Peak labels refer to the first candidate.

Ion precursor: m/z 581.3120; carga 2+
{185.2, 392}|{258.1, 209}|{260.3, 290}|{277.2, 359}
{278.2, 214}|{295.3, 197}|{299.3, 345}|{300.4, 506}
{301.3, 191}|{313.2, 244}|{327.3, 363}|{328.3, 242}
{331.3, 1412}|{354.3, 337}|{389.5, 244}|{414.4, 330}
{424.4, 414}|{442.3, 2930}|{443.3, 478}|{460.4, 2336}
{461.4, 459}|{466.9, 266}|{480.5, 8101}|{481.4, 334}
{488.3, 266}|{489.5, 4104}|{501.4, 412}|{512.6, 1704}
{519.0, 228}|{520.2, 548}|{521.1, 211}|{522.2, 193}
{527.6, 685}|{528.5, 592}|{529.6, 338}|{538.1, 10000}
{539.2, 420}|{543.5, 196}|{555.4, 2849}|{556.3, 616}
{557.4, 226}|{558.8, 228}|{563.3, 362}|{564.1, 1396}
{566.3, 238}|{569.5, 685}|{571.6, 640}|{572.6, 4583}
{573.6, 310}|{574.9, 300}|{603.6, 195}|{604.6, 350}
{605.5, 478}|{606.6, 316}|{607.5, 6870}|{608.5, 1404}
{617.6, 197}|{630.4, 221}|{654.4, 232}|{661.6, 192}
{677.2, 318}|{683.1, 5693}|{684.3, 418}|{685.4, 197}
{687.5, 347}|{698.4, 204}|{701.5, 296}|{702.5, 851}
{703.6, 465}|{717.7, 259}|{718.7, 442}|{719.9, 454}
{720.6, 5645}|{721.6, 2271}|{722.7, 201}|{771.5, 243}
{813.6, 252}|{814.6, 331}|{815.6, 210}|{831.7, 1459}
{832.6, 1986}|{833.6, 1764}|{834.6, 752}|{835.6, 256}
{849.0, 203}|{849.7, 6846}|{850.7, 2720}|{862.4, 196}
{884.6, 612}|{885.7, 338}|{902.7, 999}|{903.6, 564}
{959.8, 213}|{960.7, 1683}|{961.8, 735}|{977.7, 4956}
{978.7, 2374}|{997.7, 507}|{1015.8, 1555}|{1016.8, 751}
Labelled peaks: y2 +LK 260.3, y3 +A 331.3, y4 +E 460.4, y5 +F 607.5, y6 +I 720.6, y7 +E 849.7, y8 +Q 977.7, y8++ 489.5, y9++ +P 538.1, b2 +SP 185.2, b4 +QE 442.3, b5 +I 555.4, b6 +F 702.5, b8 +EA 902.7, b9 +L 1015.8, y7-NH3 832.6, y8-NH3 960.7, y8-H2O++ 480.5, b3-H2O 295.3, b4-H2O 424.4, b7-H2O 813.6, b7-NH3 814.6, b8-H2O 884.6, b9-H2O 997.7, a4 414.4, b7 or y7-H2O 831.7, p-H2O++ 572.6, b4 isotope 443.3, y4 isotope 461.4, b5 isotope 556.3, y5 isotope 608.5, y6 isotope 721.6, b7-NH3 isotope 815.6, y7 isotope 850.7, b8-H2O isotope 885.7, b8 isotope 903.6, y8-NH3 isotope 961.8, y8 isotope 978.7, b9 isotope 1016.8
Interpretation: SPQEIFEALK 99%
Modified residues: none; Neutral mass: 1160.609 Da; Order taken from the database: none

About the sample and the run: Source species: Selaginella moellendorffii. Experimental condition: run type: fraction series; material: green tissue; extract: native protein extract, size exclusion chromatography; fraction: SEC fraction 20. The peptides result from digestion with trypsin. The instrument used was Orbitrap Fusion Lumos. Fragment tolerance: 0.5 m/z.